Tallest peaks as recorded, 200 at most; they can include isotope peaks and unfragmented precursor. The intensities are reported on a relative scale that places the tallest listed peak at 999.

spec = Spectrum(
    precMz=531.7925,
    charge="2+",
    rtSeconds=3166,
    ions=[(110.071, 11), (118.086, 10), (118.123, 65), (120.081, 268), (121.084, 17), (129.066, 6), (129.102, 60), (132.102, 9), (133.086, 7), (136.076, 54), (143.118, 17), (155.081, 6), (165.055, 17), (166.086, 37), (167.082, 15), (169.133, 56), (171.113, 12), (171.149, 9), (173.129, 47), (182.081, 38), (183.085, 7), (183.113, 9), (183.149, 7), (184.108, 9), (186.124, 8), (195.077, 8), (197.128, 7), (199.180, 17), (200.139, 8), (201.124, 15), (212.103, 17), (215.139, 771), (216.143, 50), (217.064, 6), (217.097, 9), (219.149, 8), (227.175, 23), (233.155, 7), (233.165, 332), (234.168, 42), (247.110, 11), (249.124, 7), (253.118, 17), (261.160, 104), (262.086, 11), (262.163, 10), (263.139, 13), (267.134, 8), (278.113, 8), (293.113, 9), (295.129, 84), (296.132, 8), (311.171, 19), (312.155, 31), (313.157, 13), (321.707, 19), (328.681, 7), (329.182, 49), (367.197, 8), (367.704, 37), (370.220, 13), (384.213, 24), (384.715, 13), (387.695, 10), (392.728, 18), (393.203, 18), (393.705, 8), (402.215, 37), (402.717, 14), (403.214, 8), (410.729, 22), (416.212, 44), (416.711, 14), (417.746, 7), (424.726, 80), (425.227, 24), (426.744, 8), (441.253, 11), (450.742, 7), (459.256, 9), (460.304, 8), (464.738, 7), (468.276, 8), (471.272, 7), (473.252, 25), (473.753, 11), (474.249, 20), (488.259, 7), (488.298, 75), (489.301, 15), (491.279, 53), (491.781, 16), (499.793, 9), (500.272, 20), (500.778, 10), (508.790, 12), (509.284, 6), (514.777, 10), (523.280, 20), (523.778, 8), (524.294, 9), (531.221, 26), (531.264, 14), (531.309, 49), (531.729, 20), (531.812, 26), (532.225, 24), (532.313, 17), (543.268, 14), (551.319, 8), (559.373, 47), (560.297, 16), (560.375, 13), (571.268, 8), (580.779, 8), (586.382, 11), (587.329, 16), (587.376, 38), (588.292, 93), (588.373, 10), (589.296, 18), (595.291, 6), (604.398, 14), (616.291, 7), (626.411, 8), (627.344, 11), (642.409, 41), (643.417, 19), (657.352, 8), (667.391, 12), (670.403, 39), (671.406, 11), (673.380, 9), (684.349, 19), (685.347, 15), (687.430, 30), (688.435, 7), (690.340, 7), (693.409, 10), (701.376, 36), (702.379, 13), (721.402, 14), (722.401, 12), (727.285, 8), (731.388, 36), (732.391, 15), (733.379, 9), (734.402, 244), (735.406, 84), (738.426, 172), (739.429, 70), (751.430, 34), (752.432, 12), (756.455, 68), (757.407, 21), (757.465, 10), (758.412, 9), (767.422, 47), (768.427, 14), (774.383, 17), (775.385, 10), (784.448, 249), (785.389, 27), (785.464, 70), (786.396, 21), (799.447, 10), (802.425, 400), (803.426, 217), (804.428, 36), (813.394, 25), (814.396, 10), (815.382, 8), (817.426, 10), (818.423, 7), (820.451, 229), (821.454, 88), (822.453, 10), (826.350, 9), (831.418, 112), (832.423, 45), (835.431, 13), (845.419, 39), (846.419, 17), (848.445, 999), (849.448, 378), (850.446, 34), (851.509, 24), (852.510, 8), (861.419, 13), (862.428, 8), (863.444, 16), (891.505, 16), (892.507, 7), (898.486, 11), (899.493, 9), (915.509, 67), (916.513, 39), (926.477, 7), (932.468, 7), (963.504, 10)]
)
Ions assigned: 118.086 y1 +V, 215.139 y2 +P, 329.182 y3 +N, 731.388 y6 +RVM[+15.9949], 802.425 y7 +A, 915.509 y8 +L, 261.160 b2 +FL, 488.298 b4 +AR, 734.402 b6 +VM[+15.9949], 367.704 b6++, 848.445 b7 +N, 424.726 b7++, 473.252 b8++ +P, 197.128 y2-H2O, 311.171 y3-H2O, 312.155 y3-NH3, 667.391 y6-CH4SO, 738.426 y7-CH4SO, 393.203 y7-NH3++, 851.509 y8-CH4SO, 898.486 y8-NH3, 471.272 b4-NH3, 670.403 b6-CH4SO, 784.448 b7-CH4SO, 831.418 b7-NH3, 416.212 b7-NH3++, 464.738 b8-NH3++, 233.165 a2, 460.304 a4, 820.451 a7, 499.793 parent-CH4SO++, 523.280 parent-NH3++, 184.108 int NP-CO, 212.103 int NP, 247.110 int VM[+15.9949], 262.086 int M[+15.9949]N, 403.214 int RVM[+15.9949], 474.249 int ARVM[+15.9949], 120.081 imm F, 121.084 imm F isotope, 216.143 y2 isotope, 234.168 a2 isotope, 262.163 b2 isotope, 313.157 y3-NH3 isotope, 393.705 y7-NH3++ isotope, 416.711 b7-NH3++ isotope, 425.227 b7++ isotope, 473.753 b8++ isotope, 489.301 b4 isotope, 523.778 parent-NH3++ isotope, 671.406 b6-CH4SO isotope, 732.391 y6 isotope, 735.406 b6 isotope, 739.429 y7-CH4SO isotope, 803.426 y7 isotope, 804.428 y7 2nd isotope, 821.454 a7 isotope, 822.453 a7 2nd isotope, 832.423 b7-NH3 isotope, 849.448 b7 isotope, 850.446 b7 2nd isotope, 852.510 y8-CH4SO isotope, 899.493 y8-NH3 isotope, 916.513 y8 isotope
Putative IDs:
1. FLARVM[+15.9949]NPV - almost certain
Chemical formula: C48H79N13O12S
Precursor error: +1.2 ppm
Bonds covered: 7 of 8
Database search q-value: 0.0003
Species: Homo sapiens
Precursor neutral mass: 1061.570 Da

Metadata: In terms of species, the sample is from Homo sapiens. The peptides went into the measurement without being digested by a protease. Fragmentation: HCD; instrument: Orbitrap Fusion Lumos.